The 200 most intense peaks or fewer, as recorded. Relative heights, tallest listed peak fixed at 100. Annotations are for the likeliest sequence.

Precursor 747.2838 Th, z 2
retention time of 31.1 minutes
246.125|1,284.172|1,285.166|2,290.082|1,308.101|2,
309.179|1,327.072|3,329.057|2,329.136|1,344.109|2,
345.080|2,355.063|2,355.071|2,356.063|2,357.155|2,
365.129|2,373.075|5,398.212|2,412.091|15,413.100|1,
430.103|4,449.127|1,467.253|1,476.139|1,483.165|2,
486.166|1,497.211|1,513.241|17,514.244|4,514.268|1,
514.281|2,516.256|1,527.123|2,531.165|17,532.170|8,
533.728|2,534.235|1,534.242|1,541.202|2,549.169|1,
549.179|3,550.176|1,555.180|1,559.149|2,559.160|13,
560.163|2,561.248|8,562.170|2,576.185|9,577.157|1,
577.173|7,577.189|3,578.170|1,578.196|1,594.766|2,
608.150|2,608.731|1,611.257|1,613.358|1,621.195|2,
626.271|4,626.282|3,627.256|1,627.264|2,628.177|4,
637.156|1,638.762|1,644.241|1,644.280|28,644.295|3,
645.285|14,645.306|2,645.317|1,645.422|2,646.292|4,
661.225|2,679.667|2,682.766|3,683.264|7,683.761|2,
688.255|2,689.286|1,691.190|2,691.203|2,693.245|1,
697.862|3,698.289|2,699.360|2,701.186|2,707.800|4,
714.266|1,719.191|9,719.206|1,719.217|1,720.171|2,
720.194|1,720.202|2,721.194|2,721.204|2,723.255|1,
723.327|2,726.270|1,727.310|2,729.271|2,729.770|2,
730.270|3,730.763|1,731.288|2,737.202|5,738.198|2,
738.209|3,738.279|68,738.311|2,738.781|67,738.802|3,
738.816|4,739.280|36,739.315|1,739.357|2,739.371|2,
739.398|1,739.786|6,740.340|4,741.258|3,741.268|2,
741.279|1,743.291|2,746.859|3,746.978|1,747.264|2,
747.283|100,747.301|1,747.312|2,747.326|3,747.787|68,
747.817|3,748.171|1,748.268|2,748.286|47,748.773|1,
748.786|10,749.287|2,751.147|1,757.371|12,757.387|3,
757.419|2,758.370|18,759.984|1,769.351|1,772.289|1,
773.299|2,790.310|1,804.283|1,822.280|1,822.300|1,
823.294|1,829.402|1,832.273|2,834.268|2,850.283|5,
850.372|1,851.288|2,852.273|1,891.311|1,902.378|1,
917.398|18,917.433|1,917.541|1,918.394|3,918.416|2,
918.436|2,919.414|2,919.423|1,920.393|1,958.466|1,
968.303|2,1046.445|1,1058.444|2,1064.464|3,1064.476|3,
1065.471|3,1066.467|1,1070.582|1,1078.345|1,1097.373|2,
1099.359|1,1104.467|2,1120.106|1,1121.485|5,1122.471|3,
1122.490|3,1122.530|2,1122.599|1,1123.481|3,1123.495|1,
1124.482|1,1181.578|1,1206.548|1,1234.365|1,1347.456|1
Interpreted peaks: 284.172 [y2], 398.212 [y3], 513.241 [y4], 644.280 [y5], 757.371 [y6], 917.398 [y7], 1064.464 [y8], 1121.485 [y9], 561.248 [y9(2+)], 682.766 [y10(2+)], 373.075 [b2], 430.103 [b3], 577.173 [b4], 737.202 [b5], 850.283 [b6], 1347.456 [b10], 626.271 [y5-H2O], 627.264 [y5-NH3], 739.357 [y6-H2O], 740.340 [y6-NH3], 1046.445 [y8-H2O], 1104.467 [y9-NH3], 355.071 [b2-H2O], 412.091 [b3-H2O], 559.160 [b4-H2O], 719.191 [b5-H2O], 832.273 [b6-H2O], 1078.345 [b8-H2O], 345.080 [a2], 549.179 [a4], 698.289 [precursor-H3PO4(2+)], 738.279 [precursor-H2O(2+)], 747.283 [precursor(2+)], 365.129 [internal GFC(cam)], 514.244 [y4 isotope], 560.163 [b4-H2O isotope], 645.285 [y5 isotope], 738.198 [b5 isotope], 738.209 [b5 isotope], 738.781 [precursor-H2O(2+) isotope], 739.280 [precursor-H2O(2+) 2nd isotope], 851.288 [b6 isotope], 918.394 [y7 isotope], 1065.471 [y8 isotope], 1066.467 [y8 2nd isotope], 1122.490 [y9 isotope]
Assignment: EY(ph)GFC(cam)IMDNHK
Confidence in the match: high, 99%
Modified residues: phosphorylation on Y2 and carbamidomethylation on C5
Formula: C61H89N16O22PS2
Monoisotopic mass: 1492.5516 Da
Cleavages seen: 10 of 10
Taxon: Homo sapiens
Neutral mass: 1492.553 Da
Order not fixed by the main ion series: none

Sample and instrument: Derived from Homo sapiens. For digestion, trypsin was used.